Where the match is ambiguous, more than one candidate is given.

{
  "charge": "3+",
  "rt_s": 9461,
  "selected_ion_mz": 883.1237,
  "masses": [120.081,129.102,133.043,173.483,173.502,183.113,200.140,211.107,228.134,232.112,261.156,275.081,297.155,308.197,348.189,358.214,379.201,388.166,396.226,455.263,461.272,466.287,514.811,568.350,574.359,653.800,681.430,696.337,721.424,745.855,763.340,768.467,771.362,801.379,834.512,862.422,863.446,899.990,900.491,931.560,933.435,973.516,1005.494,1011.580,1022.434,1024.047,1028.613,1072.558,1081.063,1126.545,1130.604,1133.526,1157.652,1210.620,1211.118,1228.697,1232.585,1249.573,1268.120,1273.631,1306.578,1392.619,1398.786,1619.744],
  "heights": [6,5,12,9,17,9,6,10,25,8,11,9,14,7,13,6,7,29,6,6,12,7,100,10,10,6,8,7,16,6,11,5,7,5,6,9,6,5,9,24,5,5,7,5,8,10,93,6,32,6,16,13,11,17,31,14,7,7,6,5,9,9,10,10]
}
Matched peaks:
  261.156 y2 +NK
  348.189 y3 +S
  461.272 y4 +L
  574.359 y5 +L
  721.424 y6 +F
  834.512 y7 +I
  931.560 y8 +P
  466.287 y8²⁺
  1028.613 y9 +P
  514.811 y9²⁺
  1157.652 y10 +E
  1228.697 y11 +A
  1398.786 y13 +GI
  899.990 y16²⁺ +REN[Deamidated]
  973.516 y17²⁺ +F
  1024.047 y18²⁺ +T
  1081.063 y19²⁺ +N
  1130.604 y20²⁺ +V
  1210.620 y21²⁺ +C[Carbamidomethyl]
  228.134 b2 +LN
  388.166 b3 +C[Carbamidomethyl]
  1005.494 b8
  1249.573 b10 +EN[Deamidated]
  1306.578 b11 +G
  653.800 b11²⁺
  745.855 b13²⁺ +IA
  1619.744 b14 +E
  129.102 y1-H2O
  1011.580 y9-NH3
  1072.558 y19-NH3²⁺
  211.107 b2-NH3
  801.379 b14-H2O²⁺
  200.140 a2
  275.081 int NC[Carbamidomethyl]
  308.197 int PPI
  358.214 int PIF
  455.263 int PPIF
  568.350 int PPIFL
  681.430 int PPIFLL
  120.081 imm F
  133.043 imm C(cam)
  900.491 y16²⁺ M+1
  1211.118 y21²⁺ M+1
Suggested sequence: LNC[Carbamidomethyl]VNTFREN[Deamidated]GIAEPPIFLLSNK
Reliability: 0.65
Alternatives: LNC[Carbamidomethyl]VNTFREN[Deamidated]GIAEPPIFLISNK, probability 0.30
Mass alone cannot separate the I and L versions.

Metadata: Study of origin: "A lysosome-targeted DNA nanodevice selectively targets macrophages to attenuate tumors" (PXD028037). Sample from Mus musculus. Cells lysed in 4% sodium deoxycholate, reduced with DTT, alkylated with iodoacetamide, trypsin digested overnight, SDC removed by TFA precipitation, desalted on Oasis HLB µElution plate; LC-MS/MS on Orbitrap Fusion Lumos. Protein digestion was performed with trypsin. Spectra were recorded on Orbitrap Fusion Lumos using HCD fragmentation.